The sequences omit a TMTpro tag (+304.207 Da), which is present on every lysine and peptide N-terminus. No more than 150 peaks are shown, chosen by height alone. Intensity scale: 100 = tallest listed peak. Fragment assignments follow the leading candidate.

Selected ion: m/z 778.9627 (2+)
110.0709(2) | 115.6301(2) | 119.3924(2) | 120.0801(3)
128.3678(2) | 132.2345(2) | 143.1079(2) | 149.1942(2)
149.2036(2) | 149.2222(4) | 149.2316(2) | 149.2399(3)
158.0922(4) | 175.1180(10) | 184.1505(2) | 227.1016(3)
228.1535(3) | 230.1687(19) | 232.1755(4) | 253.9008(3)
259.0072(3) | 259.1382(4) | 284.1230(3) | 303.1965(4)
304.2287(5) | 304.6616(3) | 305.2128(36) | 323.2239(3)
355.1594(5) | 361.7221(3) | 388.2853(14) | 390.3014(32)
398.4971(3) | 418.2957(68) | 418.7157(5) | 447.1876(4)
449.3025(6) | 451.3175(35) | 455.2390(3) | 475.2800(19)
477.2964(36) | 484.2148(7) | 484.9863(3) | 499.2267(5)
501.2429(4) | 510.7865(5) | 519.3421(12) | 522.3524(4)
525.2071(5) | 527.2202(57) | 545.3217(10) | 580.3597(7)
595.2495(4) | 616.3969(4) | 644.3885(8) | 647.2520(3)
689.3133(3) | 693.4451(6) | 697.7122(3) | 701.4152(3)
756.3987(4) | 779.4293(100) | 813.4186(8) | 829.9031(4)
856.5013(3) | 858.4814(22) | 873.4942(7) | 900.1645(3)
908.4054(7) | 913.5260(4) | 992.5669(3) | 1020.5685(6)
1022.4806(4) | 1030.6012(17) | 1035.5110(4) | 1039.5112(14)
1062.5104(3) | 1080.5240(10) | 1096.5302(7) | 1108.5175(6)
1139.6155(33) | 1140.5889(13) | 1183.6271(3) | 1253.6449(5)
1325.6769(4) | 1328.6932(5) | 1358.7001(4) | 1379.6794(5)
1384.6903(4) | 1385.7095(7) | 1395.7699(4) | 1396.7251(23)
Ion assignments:
m/z 451.3175: y1 +K
m/z 580.3597: y2 +E
m/z 693.4451: y3 +L
m/z 856.5013: y4 +Y
m/z 913.5260: y5 +G
m/z 1139.6155: y7 +PE
m/z 418.2957: b1 +L
m/z 644.3885: b3 +PE
m/z 701.4152: b4 +G
m/z 390.3014: a1
m/z 616.3969: a3
m/z 284.1230: internal PEG
m/z 447.1876: internal PEGY
m/z 689.3133: internal PEGYLE
m/z 305.2128: tag ion
Candidates, best first: {"LPEGYLEK": "98%"}
Intensity explained: 29%
Bond coverage: 6 of 7
Protein match: Cyclin-dependent kinase 16 (Cdk16, Q04735)
Order not fixed by the main ion series: P2-E3

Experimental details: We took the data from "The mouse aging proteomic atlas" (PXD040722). The biological source of the sample is Mus musculus. Sample details: strain: C57BL/6J; genotype: wild type; mixed in run: ages 6, 15, 24 and 30 months. Proteins were digested with trypsin. The data come from Orbitrap Fusion Lumos.